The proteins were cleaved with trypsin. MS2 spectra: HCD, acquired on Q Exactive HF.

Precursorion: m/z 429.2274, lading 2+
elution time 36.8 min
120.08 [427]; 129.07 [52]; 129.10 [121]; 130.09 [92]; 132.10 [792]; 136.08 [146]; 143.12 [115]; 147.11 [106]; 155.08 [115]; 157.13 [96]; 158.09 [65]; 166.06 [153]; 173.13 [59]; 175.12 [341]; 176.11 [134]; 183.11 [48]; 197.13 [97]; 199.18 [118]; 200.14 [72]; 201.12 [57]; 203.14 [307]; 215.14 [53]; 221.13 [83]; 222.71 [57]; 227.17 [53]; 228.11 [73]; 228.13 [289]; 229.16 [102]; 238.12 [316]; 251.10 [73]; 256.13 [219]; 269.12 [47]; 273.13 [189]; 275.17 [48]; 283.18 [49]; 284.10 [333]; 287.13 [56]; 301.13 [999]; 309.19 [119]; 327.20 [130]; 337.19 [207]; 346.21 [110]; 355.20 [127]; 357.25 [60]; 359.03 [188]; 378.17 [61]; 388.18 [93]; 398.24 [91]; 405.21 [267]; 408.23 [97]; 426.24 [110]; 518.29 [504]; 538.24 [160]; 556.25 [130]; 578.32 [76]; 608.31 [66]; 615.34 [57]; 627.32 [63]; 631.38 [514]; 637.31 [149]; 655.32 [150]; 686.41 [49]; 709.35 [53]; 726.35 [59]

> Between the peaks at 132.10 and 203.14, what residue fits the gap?
The distance between the peaks is 71.04, which fits the residue mass of alanine (A), 71.04.

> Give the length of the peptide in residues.
Residue count: 8.

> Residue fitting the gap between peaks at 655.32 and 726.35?
It works out to 71.03, which fits alanine (A) (residue mass 71.04).

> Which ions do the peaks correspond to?
y1 +L 132.10
y2 +A 203.14
b2 +YH 301.13
b5 +PGT 556.25
b6 +V 655.32
b7 +A 726.35
b5-H2O 538.24
b6-H2O 637.31
a2 273.13
a6 627.32
PGT-H2O internal 238.12
PGT internal 256.13
PGTV internal 355.20
PGTVA internal 426.24
Y immonium 136.08

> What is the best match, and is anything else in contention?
{"YHPGTVAL": "95%"}

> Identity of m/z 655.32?
The ion b6 accounts for m/z 655.32: the first 6 residues (YHPGTV), charge 1+.

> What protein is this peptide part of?
Histone H3 (H3f4, A0A8I4SYN6), residues 42 to 49.

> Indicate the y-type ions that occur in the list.
y1 and y2.